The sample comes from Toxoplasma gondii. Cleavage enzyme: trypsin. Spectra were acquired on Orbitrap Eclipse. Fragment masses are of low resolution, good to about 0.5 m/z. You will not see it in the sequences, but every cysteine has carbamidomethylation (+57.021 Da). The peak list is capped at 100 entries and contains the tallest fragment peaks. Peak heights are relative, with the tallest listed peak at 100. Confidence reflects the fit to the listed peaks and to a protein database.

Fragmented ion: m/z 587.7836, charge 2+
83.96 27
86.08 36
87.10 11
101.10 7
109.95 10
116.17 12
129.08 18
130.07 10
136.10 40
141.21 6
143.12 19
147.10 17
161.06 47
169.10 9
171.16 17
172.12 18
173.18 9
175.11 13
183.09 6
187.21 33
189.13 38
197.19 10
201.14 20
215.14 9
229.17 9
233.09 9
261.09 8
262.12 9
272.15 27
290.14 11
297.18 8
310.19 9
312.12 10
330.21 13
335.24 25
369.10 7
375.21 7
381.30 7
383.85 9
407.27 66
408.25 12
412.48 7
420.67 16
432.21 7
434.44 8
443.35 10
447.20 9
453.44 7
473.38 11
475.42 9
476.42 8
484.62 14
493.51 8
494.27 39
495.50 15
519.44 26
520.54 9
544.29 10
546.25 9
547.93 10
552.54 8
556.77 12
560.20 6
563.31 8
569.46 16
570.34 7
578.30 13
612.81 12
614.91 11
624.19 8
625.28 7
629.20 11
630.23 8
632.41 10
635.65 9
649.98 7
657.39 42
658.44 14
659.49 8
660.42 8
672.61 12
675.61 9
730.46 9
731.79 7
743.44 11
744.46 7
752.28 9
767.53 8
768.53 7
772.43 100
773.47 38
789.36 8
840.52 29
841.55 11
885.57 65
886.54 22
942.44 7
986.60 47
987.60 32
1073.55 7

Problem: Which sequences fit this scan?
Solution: TSTLDYSPYK - 0.99

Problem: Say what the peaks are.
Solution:
86.08  immonium L/I
136.10  immonium Y
147.10  y1
161.06  a2
171.16  b2-H2O
189.13  b2
262.12  a3
272.15  b3-H2O
290.14  b3
310.19  y2
375.21  a4
407.27  y3
408.25  y3 13C
443.35  y7²⁺
494.27  y4
657.39  y5
658.44  y5 13C
772.43  y6
773.47  y6 13C
885.57  y7
886.54  y7 13C
986.60  y8
987.60  y8 13C
1073.55  y9